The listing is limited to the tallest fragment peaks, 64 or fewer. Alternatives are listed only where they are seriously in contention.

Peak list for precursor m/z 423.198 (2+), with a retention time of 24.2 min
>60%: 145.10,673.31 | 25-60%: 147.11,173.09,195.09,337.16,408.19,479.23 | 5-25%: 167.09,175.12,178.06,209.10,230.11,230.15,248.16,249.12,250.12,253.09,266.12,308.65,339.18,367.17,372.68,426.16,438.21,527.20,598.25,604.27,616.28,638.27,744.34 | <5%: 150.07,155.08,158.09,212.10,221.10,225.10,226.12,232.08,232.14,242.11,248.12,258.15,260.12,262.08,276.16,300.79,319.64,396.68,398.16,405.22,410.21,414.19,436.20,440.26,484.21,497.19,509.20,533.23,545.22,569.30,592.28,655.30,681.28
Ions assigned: a2 145.10, y1 147.11, b2-H2O 155.08, GH-CO internal 167.09, b2 173.09, GH internal 195.09, HA internal 209.10, b3-H2O 212.10, b3 230.11, y2-H2O 230.15, AC[Carbamidomethyl] internal 232.08, y2 248.16, C[Carbamidomethyl]T internal 262.08, AGH internal 266.12, y5²⁺ 308.65, y6²⁺ 337.16, a4 339.18, b4 367.17, y7²⁺ 372.68, y3 408.19, a5 410.21, prec-H2O²⁺ 414.19, GHAC[Carbamidomethyl] internal 426.16, b5 438.21, y4 479.23, y5 616.28, y6-H2O 655.30, y6 673.31, b7-H2O 681.28, y7 744.34
Peptide candidates:
1) TAGHAC[Carbamidomethyl]TK [firm, 99%]
Mods: carbamidomethylation on C6
Elemental formula: C33H56N12O12S
Intensity explained: 80%
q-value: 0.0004
From protein: Fructose-bisphosphate aldolase B (Aldob, P00884)
Measured neutral mass: 844.381 Da
Specificity: one end was not made by the enzyme
Order not shown by the fragments: none

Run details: The sample is from Rattus norvegicus. Digestion was done with trypsin. Setup: Q Exactive, HCD.